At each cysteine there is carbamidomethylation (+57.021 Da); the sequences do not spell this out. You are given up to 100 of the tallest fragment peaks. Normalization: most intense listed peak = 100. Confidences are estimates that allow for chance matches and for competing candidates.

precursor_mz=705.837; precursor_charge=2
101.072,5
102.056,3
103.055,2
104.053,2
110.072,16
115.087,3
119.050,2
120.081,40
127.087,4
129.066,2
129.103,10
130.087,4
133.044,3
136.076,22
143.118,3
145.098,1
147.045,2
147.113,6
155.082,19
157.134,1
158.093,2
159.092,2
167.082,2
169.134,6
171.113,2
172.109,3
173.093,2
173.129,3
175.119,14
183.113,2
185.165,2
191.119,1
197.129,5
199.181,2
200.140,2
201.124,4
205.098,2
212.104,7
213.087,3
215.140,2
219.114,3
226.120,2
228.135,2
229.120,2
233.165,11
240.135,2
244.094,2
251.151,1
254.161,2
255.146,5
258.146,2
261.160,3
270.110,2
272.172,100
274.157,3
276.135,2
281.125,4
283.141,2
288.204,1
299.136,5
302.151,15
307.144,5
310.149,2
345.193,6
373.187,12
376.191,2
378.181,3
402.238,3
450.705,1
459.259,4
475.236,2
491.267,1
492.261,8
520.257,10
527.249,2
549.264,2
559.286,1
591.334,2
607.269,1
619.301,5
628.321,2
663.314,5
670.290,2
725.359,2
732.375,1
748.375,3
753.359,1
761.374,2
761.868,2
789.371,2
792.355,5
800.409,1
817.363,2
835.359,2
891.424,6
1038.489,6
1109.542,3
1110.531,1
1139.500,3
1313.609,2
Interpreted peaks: 175.119 -> y1 +R | 272.172 -> y2 +P | 663.314 -> y5 +FED | 792.355 -> y6 +E | 891.424 -> y7 +V | 1038.489 -> y8 +F | 1109.542 -> y9 +A | 1313.609 -> y11 +GF | 155.082 -> b2 +PG | 302.151 -> b3 +F | 373.187 -> b4 +A | 520.257 -> b5 +F | 748.375 -> b7 +VE | 1139.500 -> b10 +FED | 158.093 -> y1-NH3 | 254.161 -> y2-H2O | 255.146 -> y2-NH3 | 127.087 -> a2 | 274.157 -> a3 | 345.193 -> a4 | 492.261 -> a5 | 191.119 -> internal FA-CO | 201.124 -> internal VE-CO | 205.098 -> internal GF | 213.087 -> internal DP | 219.114 -> internal FA | 229.120 -> internal VE | 276.135 -> internal GFA | 102.056 -> E immonium | 120.081 -> F immonium
Likeliest peptide: PGFAFVEFEDPR (0.99)
Chemical formula: C67H91N15O19
Backbone bonds with an ion: 9 of 11
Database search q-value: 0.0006
Peptide ends: one end was not made by the enzyme
Residues the ladder does not order: F8-D10

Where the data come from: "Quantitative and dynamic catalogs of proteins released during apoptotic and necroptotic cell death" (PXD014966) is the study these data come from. The sample was taken from Homo sapiens. Sample conditions: time: 7 h; method: label-free. The digesting enzyme was trypsin. The fragments were produced by HCD.